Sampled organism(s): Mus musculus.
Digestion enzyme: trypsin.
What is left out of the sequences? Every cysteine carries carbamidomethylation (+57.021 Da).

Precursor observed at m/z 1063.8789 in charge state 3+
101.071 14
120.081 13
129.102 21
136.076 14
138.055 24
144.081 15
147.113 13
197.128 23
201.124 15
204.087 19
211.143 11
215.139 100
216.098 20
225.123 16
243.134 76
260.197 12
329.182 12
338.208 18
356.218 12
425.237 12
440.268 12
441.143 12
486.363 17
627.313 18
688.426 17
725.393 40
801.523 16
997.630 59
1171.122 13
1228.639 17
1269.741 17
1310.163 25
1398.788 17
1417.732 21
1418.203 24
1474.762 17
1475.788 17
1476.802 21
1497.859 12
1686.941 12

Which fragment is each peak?
215.14: a2; 243.13: b2; 997.63: y9; 1310.16: y23^2+; 197.13: int PV; 1417.73: y25^2+; 129.10: y1-H2O; 216.10: int SQ; 338.21: b3-H2O; 688.43: y6; 1269.74: y12; 1228.64: y22^2+; 486.36: y4; 1398.79: y13; 225.12: b2-H2O; 201.12: int LS; 101.07: imm(Q); 136.08: imm(Y); 1171.12: y21^2+; 120.08: imm(F); 147.11: y1; 329.18: int LSQ; 356.22: b3; 1497.86: y14; 260.20: y2; 425.24: b4-H2O

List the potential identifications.
EILSQYDSTIQ[Deamidated]EHFVEGSQPVLSDLLLK - 85%

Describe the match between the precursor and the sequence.
Against the calculated m/z of 1063.8782, the error is +0.6 ppm.

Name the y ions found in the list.
y1, y2, y4, y6, y9, y12, y13, y14, y21, y22, y23 and y25.

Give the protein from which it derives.
UDP-glucuronosyltransferase 3A2 (Ugt3a2, Q8JZZ0), residues 216 to 243; the same sequence is also encoded elsewhere (other genes: 1).